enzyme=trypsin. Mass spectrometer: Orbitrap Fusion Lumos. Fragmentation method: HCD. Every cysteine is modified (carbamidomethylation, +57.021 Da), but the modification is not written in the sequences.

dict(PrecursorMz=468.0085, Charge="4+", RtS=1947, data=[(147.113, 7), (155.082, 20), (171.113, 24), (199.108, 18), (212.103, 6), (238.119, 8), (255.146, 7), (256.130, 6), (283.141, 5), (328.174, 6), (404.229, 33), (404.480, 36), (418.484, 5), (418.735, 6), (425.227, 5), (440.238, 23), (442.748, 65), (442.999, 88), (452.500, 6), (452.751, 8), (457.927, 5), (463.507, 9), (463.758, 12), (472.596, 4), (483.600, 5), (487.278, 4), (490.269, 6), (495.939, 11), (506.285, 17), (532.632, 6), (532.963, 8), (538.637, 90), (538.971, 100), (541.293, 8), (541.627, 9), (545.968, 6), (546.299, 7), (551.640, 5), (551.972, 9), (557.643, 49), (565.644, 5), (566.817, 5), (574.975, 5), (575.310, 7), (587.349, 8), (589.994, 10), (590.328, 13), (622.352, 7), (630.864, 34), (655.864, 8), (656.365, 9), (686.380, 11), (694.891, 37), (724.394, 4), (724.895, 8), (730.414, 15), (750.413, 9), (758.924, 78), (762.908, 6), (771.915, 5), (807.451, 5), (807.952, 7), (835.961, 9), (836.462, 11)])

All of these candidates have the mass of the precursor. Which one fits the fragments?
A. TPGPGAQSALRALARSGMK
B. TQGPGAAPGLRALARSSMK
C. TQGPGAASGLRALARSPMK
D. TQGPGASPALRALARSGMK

A, that is, TPGPGAQSALRALARSGMK.

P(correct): 0.99
Labelled peaks: 147.113 -> y1; 155.082 -> int(PG); 171.113 -> a2; 199.108 -> b2; 212.103 -> int(GPG); 238.119 -> b3-18; 256.130 -> b3; 283.141 -> int(GPGA); 404.229 -> y16^4+; 404.480 -> y16^4+ M+1; 418.484 -> y17^4+; 418.735 -> y17^4+ M+1; 442.748 -> y18^4+; 442.999 -> y18^4+ M+1; 463.507 -> prec-18^4+; 463.758 -> prec-17^4+; 487.278 -> y14^3+; 506.285 -> y15^3+; 538.637 -> y16^3+; 538.971 -> y16^3+ M+1; 557.643 -> y17^3+; 574.975 -> b18^3+; 575.310 -> b18^3+ M+1; 587.349 -> y11^2+; 589.994 -> y18^3+; 590.328 -> y18^3+ M+1; 622.352 -> y12-17^2+; 630.864 -> y12^2+; 686.380 -> y13-17^2+; 694.891 -> y13^2+; 730.414 -> y14^2+; 750.413 -> y15-17^2+; 758.924 -> y15^2+; 807.451 -> y16^2+; 807.952 -> y16^2+ M+1; 835.961 -> y17^2+; 836.462 -> y17^2+ M+1